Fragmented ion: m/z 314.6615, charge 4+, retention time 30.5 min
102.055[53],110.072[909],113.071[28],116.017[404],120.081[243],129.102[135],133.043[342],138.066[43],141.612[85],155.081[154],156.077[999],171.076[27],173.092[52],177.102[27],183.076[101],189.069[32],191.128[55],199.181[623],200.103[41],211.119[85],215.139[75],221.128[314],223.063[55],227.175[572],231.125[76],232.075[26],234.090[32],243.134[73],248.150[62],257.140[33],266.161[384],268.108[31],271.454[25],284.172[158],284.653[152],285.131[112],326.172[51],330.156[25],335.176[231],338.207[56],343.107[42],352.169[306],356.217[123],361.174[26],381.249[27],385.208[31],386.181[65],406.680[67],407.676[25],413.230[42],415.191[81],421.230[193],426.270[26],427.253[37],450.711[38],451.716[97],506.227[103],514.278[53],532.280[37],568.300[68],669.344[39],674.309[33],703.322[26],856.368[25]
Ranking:
#1 LLEAC[+57.0215]TFHKH [0.99]
Formula: C56H86N16O15S
Monoisotopic mass: 1254.6179 Da
Mass error: -0.8 ppm
Bonds covered: 8 of 9
Organism: Mus musculus
Residues the ladder does not order: none
Peak assignments:
102.055: immonium E
110.072: immonium H
120.081: immonium F
133.043: immonium C(cam)
138.066: y1-18
156.077: y1
199.181: a2
211.119: y3^2
215.139: int. LE-28
227.175: b2
232.075: int. AC[+57.0215]
243.134: int. LE
266.161: y2-18
284.172: y2
284.653: y4^2
326.172: y5-18^2
335.176: y5^2
338.207: b3-18
356.217: b3
386.181: int. TFH
406.680: y6-17^2
413.230: int. FHK
415.191: y6^2
421.230: y3
427.253: b4
450.711: y7^2
506.227: y8-18^2
514.278: int. TFHK
568.300: y4
669.344: y5

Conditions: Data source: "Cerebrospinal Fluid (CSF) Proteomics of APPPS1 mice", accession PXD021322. The biological source of the sample is Mus musculus. Experimental condition: material: cerebrospinal fluid; time: adult. Protease for the digest: trypsin. Acquisition: HCD on Q Exactive.